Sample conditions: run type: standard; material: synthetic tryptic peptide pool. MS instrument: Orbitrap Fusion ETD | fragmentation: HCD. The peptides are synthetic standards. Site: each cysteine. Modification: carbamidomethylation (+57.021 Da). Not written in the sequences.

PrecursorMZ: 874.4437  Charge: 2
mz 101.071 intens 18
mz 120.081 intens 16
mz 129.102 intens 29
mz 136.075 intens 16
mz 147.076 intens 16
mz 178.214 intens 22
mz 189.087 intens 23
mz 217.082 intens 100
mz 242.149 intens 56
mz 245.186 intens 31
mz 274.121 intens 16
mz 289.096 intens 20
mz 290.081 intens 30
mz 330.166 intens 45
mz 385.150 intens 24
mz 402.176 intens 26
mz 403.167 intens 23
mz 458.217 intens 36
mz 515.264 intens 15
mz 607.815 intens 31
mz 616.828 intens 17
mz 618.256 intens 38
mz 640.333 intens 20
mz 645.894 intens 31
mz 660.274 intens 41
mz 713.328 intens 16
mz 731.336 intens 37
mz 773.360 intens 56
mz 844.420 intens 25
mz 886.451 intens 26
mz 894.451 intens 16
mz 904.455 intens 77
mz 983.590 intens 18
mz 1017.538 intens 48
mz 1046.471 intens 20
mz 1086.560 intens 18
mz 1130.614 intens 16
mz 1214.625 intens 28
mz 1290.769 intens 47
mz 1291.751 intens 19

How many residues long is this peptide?
Number of residues: 14.

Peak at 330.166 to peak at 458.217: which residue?
The spacing comes out at 128.051. That corresponds to glutamine (Q), residue mass 128.059.

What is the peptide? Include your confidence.
#1 SEIQCIIKNQCELL | near certain

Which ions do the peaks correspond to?
| m/z | ion |
|---|---|
| 245.186 | y2 +LL |
| 904.455 | y7 |
| 1017.538 | y8 +I |
| 1130.614 | y9 +I |
| 217.082 | b2 +SE |
| 330.166 | b3 +I |
| 458.217 | b4 +Q |
| 618.256 | b5 +C |
| 731.336 | b6 +I |
| 844.420 | b7 +I |
| 1086.560 | b9 +KN |
| 1214.625 | b10 +Q |
| 607.815 | b10(2+) |
| 886.451 | y7-H2O |
| 713.328 | b6-H2O |
| 189.087 | a2 |
| 242.149 | internal-IQ |
| 274.121 | internal-CI |
| 289.096 | internal-QC |
| 290.081 | internal-CE |
| 385.150 | internal-CEL-H2O |
| 402.176 | internal-IQC |
| 403.167 | internal-CEL |
| 515.264 | internal-IQCI |
| 101.071 | imm(Q) |

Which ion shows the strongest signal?
mz=217.082; ion=b2; description=the first 2 residues (SE), charge 1+

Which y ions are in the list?
y2, y7, y8 and y9.

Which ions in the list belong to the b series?
b2, b3, b4, b5, b6, b7, b9 and b10.

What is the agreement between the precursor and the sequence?
The error is +4.8 ppm, given a calculated m/z of 874.4395.